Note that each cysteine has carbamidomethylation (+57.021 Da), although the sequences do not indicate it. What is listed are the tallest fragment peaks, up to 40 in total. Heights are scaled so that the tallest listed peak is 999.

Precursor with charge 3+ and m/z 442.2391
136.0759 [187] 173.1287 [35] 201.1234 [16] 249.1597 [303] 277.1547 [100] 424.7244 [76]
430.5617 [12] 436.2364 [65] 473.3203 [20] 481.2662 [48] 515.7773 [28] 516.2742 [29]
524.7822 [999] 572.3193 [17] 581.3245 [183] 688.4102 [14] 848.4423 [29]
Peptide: YLSICNTGIRK [high]
Theoretical neutral mass: 1323.6969 Da
Precursor mass error: -1.1 ppm
Share of listed intensity explained: 99%
Bond coverage: 6 of 10
Order taken from the database: N6-T7, G8-K11
Assignments:
136.0759	imm(Y)
173.1287	int(LS-CO)
201.1234	int(LS)
249.1597	a(2)
277.1547	b(2)
424.7244	y(7)(2+)
436.2364	precursor-H2O(3+)
473.3203	y(4)
481.2662	y(8)(2+)
515.7773	y(9)-H2O(2+)
516.2742	y(9)-NH3(2+)
524.7822	y(9)(2+)
572.3193	y(10)-H2O(2+)
581.3245	y(10)(2+)
688.4102	y(6)
848.4423	y(7)

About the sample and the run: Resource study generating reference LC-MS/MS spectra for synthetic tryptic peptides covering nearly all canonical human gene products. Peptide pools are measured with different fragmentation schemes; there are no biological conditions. The fragmentation method was HCD. Origin: chemical peptide synthesis.